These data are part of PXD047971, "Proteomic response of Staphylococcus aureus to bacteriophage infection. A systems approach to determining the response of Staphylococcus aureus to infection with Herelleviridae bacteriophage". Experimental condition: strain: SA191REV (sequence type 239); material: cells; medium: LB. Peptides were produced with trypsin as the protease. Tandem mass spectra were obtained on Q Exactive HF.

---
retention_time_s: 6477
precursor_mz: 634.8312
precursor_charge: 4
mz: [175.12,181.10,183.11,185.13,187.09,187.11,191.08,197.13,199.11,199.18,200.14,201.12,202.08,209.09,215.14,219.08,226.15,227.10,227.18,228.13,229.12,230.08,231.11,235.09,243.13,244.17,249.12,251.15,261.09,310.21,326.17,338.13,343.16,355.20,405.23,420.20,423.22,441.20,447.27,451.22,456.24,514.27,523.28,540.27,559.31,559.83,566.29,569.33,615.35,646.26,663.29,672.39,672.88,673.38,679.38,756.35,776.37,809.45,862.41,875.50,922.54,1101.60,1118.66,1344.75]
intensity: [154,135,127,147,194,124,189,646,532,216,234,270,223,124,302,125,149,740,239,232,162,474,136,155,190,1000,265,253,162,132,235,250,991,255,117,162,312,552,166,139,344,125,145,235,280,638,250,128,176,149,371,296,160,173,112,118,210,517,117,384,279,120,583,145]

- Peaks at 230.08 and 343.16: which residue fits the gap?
  The residue mass of leucine or isoleucine (L/I) is 113.08, which matches the gap of 113.08.

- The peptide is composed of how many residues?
  Number of residues: 22.

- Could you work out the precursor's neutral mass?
  With 1.00728 as the proton mass, (m/z − 1.00728) × 4 = 2535.296 Da.

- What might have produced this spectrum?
  1. NDIILESMEFPEPVIHLSVEPK (99%)

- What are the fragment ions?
  244.17 is y2; 343.16 is b3; 559.83 is y10++; 1118.66 is y10; 809.45 is y7; 230.08 is b2; 456.24 is b4; 423.22 is internal PEPV; 672.39 is y6; 559.31 is y5; 922.54 is y8; 355.20 is y3-H2O; 326.17 is internal EPV; 202.08 is a2; 615.35 is y11-H2O++; 673.38 is y12++ isotope; 447.27 is internal PVIH; 672.88 is y12++; 226.15 is y2-H2O; 1344.75 is y12; 310.21 is internal PVI; 569.33 is b5; 187.11 is y3++; 405.23 is y7++

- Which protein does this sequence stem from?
  Elongation factor G (fusA, P68790), residues 394 to 415; number of other genes with the same peptide: 1.

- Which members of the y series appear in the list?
  y2, y3, y5, y6, y7, y8, y10 and y12.